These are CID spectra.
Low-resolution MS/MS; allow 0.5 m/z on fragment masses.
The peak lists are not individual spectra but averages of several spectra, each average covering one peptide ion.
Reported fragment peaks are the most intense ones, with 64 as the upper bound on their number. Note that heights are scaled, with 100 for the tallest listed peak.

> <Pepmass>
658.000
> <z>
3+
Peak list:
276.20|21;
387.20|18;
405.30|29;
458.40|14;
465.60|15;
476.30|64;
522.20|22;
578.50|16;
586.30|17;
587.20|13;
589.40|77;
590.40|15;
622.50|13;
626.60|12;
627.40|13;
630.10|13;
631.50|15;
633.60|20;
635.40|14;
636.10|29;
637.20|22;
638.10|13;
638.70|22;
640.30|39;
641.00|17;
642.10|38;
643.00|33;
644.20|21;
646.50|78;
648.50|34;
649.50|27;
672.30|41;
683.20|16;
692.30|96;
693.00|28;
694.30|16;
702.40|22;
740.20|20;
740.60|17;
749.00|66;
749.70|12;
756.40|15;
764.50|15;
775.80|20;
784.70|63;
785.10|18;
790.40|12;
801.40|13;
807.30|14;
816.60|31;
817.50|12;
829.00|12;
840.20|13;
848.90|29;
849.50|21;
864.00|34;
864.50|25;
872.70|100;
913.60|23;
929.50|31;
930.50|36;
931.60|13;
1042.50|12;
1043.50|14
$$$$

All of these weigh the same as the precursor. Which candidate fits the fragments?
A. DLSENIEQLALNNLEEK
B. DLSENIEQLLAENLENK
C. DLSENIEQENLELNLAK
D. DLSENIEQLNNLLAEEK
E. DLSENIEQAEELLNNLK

Candidate D: DLSENIEQLNNLLAEEK.

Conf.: 99%
Peak identities: y2 = 276.20, y3 = 405.30, y4 = 476.30, y10²⁺ = 586.30, y5 = 589.40, y5 iso1 = 590.40, b11²⁺ = 636.10, b6 = 672.30, b12²⁺ = 692.30, y6 = 702.40, b13²⁺ = 749.00, y13²⁺ = 764.50, b14²⁺ = 784.70, b7 = 801.40, y7 = 816.60, y7 iso1 = 817.50, y14²⁺ = 829.00, b15²⁺ = 848.90, y15²⁺ = 872.70, b16²⁺ = 913.60, b8 = 929.50, y8 = 930.50, y8 iso1 = 931.60, b9 = 1042.50